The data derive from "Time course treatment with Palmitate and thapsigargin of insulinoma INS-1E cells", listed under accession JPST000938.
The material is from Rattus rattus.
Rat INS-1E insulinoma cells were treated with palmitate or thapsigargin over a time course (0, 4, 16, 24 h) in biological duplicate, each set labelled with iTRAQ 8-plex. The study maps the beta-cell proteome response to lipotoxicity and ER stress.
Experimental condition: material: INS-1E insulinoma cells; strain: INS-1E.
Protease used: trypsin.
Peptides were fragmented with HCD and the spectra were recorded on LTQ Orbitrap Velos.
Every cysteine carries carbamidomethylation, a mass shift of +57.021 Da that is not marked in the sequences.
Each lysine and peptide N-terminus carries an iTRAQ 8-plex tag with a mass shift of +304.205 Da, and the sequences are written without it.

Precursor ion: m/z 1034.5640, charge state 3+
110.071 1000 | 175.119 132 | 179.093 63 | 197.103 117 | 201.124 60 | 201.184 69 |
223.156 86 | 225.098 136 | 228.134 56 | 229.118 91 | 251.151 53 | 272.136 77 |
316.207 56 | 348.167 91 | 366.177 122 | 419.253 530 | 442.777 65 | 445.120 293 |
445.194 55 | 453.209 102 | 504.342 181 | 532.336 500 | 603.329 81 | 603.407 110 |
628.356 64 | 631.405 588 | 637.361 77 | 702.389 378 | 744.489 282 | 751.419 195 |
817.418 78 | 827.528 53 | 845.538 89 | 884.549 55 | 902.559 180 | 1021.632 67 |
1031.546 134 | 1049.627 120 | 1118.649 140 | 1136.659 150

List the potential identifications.
NLVLTGFSHIDLIDLDTIDVSNLNR (prob. 99%)

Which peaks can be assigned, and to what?
175.12 -> y1, 702.39 -> y6, 817.42 -> y7, 1031.55 -> y9, 419.25 -> b1, 532.34 -> b2, 631.41 -> b3, 744.49 -> b4, 845.54 -> b5, 902.56 -> b6, 1049.63 -> b7, 1136.66 -> b8, 637.36 -> b9 2+, 751.42 -> b11 2+, 272.14 -> y2-NH3, 827.53 -> b5-H2O, 884.55 -> b6-H2O, 1118.65 -> b8-H2O, 628.36 -> b9-H2O 2+, 504.34 -> a2, 603.41 -> a3, 1021.63 -> a7, 197.10 -> SH-CO internal, 201.12 -> ID-CO internal, 223.16 -> HI-CO internal, 225.10 -> SH internal, 228.13 -> NL internal, 229.12 -> ID internal, 251.15 -> HI internal, 366.18 -> HID internal, 445.19 -> DLDT internal, 453.21 -> SHID internal, 110.07 -> immonium H